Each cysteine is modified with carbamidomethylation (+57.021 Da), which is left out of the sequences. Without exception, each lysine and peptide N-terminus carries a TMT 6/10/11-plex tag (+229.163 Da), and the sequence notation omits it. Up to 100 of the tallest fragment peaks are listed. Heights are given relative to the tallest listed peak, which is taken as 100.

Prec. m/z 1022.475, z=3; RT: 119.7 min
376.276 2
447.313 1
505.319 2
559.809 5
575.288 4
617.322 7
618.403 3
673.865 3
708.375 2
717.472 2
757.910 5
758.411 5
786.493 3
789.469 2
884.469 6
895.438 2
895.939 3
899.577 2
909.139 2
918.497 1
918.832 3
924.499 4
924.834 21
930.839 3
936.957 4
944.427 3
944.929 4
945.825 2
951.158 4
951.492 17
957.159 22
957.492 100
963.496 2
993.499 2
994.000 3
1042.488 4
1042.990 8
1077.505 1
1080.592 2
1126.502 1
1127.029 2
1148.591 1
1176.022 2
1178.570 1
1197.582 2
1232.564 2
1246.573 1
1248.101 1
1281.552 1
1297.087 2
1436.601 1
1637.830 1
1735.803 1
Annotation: 376.28 (y1), 505.32 (y2), 559.81 (b6 2+), 575.29 (b3), 617.32 (b7 2+), 618.40 (y3), 673.87 (b8 2+), 708.38 (b9-H3PO4 2+), 717.47 (y4), 757.91 (b10-H3PO4 2+), 758.41 (b10-H3PO4 2+ M+1), 786.49 (y5-H3PO4), 884.47 (y5), 895.44 (b12-H3PO4 2+), 895.94 (b12-H3PO4 2+ M+1), 899.58 (y6-H3PO4), 944.43 (b12 2+), 944.93 (b12 2+ M+1), 1042.49 (b14-H3PO4 2+), 1042.99 (b14-H3PO4 2+ M+1), 1080.59 (y7-H3PO4), 1178.57 (y7), 1436.60 (y9-NH3)
What it could be:
1) ETDKADDIS(ph)VCDT(ph)IS(ph)VIEK | 98%
Modifications: phosphorylation on S9, phosphorylation on T13 and phosphorylation on S15
Monoisotopic mass: 3064.3974 Da
Explained intensity: 27%
Backbone bonds with an ion: 10 of 18
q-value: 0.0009
Source protein: Polyadenylate-binding protein-interacting protein 1, putative (PF3D7_1107300, Q8IIS9)
Position in protein: 2019-2037
Organism: Plasmodium falciparum

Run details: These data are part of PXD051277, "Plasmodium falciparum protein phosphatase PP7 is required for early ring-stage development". Species of origin: Plasmodium falciparum 3D7. Sample conditions: strain: 3D7 DiCre PP7-HA:loxP; material: schizonts (saponin-lysed parasite pellet); medium: RPMI 1640 with Albumax II in human erythrocytes; extract: SMOAC phosphopeptide enrichment, basic reversed-phase fractionation; tmt channels: vehicle (DMSO) vs rapamycin-induced PP7 disruption, 5 each; fraction: fraction 4. Protease for the digest: trypsin. Recorded with CID fragmentation (instrument: Orbitrap Eclipse).